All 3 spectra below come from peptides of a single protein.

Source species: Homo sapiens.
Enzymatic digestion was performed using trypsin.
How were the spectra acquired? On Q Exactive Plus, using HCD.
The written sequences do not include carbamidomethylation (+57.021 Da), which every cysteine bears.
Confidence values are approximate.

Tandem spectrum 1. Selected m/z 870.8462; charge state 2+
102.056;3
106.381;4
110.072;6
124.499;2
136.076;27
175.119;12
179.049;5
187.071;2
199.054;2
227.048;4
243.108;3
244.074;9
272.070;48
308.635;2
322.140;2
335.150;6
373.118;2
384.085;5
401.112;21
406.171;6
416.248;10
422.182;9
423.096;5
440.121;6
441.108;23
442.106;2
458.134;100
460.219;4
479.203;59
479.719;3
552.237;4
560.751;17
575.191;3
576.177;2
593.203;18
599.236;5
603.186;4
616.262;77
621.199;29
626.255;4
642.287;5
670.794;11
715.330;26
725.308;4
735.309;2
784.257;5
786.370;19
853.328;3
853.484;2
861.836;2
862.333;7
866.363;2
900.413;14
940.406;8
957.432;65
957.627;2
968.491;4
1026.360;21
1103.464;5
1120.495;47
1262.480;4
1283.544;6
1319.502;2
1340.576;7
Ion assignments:
mz,ion
175.119,y1 +R
335.150,y2 +C
422.182,y3 +S
479.203,y4 +G
616.262,y5 +H
715.330,y6 +V
786.370,y7 +A
900.413,y8 +N
957.432,y9 +G
1120.495,y10 +Y
560.751,y10^2
1283.544,y11 +Y
642.287,y11^2
1340.576,y12 +G
670.794,y12^2
735.309,y13^2 +E
272.070,b2 +CQ(-nh3)
401.112,b3 +E
458.134,b4 +G
621.199,b5 +Y
784.257,b6 +Y
1026.360,b9 +GNA
1262.480,b11 +VH
1319.502,b12 +G
599.236,y5-NH3
940.406,y9-NH3
1103.464,y10-NH3
552.237,y10-NH3^2
384.085,b3-NH3
440.121,b4-H2O
441.108,b4-NH3
603.186,b5-H2O
244.074,a2
373.118,a3
593.203,a5
861.836,p-H2O^2
862.333,p-NH3^2
187.071,int(EG)
243.108,int(GNA)
406.171,int(YGNA)
102.056,imm. E
110.072,imm. H
136.076,imm. Y
Top candidate: CQ(-nh3)EGYYGNAVHGSCR 0.90

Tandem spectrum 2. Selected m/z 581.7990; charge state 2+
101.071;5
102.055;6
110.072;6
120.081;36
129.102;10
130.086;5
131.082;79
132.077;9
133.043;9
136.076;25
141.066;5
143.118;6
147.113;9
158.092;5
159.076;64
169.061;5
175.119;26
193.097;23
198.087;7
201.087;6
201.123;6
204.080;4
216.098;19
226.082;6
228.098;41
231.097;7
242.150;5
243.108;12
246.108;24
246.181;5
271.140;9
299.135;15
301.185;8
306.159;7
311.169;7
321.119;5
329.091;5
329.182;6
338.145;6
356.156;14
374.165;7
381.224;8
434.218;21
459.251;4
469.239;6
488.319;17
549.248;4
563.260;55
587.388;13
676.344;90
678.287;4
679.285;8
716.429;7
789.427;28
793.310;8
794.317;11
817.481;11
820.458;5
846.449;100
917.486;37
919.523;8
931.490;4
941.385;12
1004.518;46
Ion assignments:
mz,ion
175.119,y1 +R
306.159,y2 +M
434.218,y3 +Q
563.260,y4 +E
676.344,y5 +L
789.427,y6 +L
846.449,y7 +G
917.486,y8 +A
459.251,y8^2
1004.518,y9 +S
159.076,b2 +SA
246.108,b3 +S
374.165,b5 +AG
158.092,y1-NH3
141.066,b2-H2O
228.098,b3-H2O
299.135,b4-H2O
356.156,b5-H2O
469.239,b6-H2O
131.082,a2
198.087,int(SAG-H2O)
216.098,int(SAG)
242.150,int(AGL)
329.182,int(SAGL)
101.071,imm. Q
102.055,imm. E
Top candidate: SASAGLLEQMR 0.99

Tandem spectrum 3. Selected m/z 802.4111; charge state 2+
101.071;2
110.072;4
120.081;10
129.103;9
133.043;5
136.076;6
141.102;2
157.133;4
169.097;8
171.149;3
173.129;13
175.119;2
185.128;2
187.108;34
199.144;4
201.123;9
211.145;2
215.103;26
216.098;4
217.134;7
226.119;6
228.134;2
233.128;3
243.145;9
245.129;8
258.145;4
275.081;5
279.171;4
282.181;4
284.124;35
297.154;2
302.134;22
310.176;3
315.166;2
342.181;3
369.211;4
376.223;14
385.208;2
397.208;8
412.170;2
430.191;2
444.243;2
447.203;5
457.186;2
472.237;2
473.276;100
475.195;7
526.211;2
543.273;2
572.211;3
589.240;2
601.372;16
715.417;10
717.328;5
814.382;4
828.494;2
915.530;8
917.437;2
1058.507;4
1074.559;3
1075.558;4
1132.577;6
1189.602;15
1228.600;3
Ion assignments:
mz,ion
279.171,y2 +FL
376.223,y3 +P
473.276,y4 +P
601.372,y5 +K
715.417,y6 +N
828.494,y7 +L
915.530,y8 +S
1075.558,y9 +C
1132.577,y10 +G
1189.602,y11 +G
215.103,b2 +DV
302.134,b3 +S
472.237,b5 +LG
1228.600,b12
284.124,b3-H2O
397.208,b4-H2O
187.108,a2
444.243,a5
173.129,int(SL-CO)
201.123,int(SL)
217.134,int(PF-CO)
228.134,int(LN)
243.145,int(NK)
245.129,int(PF)
258.145,int(SLG)
275.081,int(GGC)
297.154,int(SLN-H2O)
315.166,int(SLN)
342.181,int(PPF)
475.195,int(CSLN)
120.081,imm. F
133.043,imm. C(cam)
Top candidate: DVSLGGCSLNKPPFL 0.99

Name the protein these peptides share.
Laminin subunit alpha-3 (LAMA3, Q16787).